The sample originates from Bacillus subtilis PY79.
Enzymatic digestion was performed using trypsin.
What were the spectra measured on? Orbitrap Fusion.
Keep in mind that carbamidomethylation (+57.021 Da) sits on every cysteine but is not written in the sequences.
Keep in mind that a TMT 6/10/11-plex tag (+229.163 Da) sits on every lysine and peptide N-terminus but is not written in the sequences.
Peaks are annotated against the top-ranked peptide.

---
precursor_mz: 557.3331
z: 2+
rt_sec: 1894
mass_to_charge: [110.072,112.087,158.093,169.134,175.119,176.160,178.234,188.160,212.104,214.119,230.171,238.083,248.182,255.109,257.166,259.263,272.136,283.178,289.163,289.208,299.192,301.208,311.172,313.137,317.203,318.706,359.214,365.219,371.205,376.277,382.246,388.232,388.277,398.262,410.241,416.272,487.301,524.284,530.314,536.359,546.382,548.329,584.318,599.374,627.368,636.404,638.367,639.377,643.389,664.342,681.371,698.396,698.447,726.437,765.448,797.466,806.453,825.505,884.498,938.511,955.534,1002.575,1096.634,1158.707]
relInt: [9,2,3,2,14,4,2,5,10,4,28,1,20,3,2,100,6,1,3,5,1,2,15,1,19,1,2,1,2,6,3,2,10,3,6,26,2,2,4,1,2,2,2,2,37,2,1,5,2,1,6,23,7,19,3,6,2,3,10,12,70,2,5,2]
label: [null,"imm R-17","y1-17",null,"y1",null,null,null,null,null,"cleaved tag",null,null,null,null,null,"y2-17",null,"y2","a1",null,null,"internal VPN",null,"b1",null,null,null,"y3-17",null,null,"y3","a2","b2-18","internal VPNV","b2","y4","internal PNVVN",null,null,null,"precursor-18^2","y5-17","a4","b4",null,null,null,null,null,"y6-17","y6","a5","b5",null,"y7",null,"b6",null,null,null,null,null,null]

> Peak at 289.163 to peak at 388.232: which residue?
Peak-to-peak difference 99.069; matches valine (V), residue mass 99.068.

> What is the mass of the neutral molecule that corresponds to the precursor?
Evaluating 2 × (m/z − 1.00728) gives 1112.652 Da.

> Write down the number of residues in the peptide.
It has 8 residues.

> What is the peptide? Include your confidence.
SVPNVVNR 0.99